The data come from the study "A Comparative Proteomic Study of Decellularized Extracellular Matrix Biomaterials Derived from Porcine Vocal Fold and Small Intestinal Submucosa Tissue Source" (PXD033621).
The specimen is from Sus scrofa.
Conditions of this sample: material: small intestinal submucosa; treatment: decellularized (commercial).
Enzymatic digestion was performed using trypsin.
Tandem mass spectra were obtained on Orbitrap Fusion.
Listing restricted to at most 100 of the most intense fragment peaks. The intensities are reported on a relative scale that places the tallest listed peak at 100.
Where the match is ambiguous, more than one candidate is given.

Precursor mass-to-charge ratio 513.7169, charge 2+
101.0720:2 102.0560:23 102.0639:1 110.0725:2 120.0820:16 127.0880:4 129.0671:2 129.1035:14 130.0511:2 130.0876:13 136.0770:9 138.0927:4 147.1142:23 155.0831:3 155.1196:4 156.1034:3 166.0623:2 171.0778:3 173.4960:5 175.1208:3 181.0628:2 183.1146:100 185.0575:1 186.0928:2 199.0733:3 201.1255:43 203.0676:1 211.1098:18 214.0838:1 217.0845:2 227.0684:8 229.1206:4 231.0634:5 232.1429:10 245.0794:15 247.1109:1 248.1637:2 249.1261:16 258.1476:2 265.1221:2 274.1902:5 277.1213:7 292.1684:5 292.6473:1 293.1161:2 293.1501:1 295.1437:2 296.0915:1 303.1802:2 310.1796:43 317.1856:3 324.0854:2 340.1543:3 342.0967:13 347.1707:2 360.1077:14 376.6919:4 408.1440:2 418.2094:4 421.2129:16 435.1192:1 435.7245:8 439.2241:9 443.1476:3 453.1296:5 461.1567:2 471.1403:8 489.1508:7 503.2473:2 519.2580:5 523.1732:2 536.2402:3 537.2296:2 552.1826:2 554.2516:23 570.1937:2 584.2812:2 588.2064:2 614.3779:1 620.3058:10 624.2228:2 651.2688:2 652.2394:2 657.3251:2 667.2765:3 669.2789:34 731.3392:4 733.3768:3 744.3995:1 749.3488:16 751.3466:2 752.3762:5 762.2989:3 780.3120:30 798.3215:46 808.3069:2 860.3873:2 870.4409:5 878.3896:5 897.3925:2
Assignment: EVEDDEYK - confident
Modified residues: none | Mass error: +0.3 ppm | Explained intensity: 56% | Cleavages seen: 7 of 7 | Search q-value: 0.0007
Ion assignments: 798.3215 -> y6, 201.1255 -> a2, 310.1796 -> y2, 669.2789 -> y5, 780.3120 -> y6-H2O, 102.0560 -> a1, 147.1142 -> y1, 554.2516 -> y4, 211.1098 -> b2-H2O, 421.2129 -> y3-H2O, 245.0794 -> internal ED, 129.1035 -> y1-H2O, 360.1077 -> internal EDD, 342.0967 -> internal EDD-H2O, 130.0876 -> y1-NH3, 136.0770 -> imm Y, 439.2241 -> y3, 227.0684 -> internal ED-H2O, 489.1508 -> internal EDDE, 231.0634 -> internal DD, 292.1684 -> y2-H2O, 229.1206 -> b2, 340.1543 -> b3-H2O, 536.2402 -> y4-H2O, 897.3925 -> y7, 523.1732 -> internal DDEY, 265.1221 -> internal EY-CO, 651.2688 -> y5-H2O, 408.1440 -> internal DEY, 217.0845 -> internal ED-CO, 537.2296 -> y4-NH3, 293.1161 -> internal EY, 203.0676 -> internal DD-CO, 293.1501 -> y2-NH3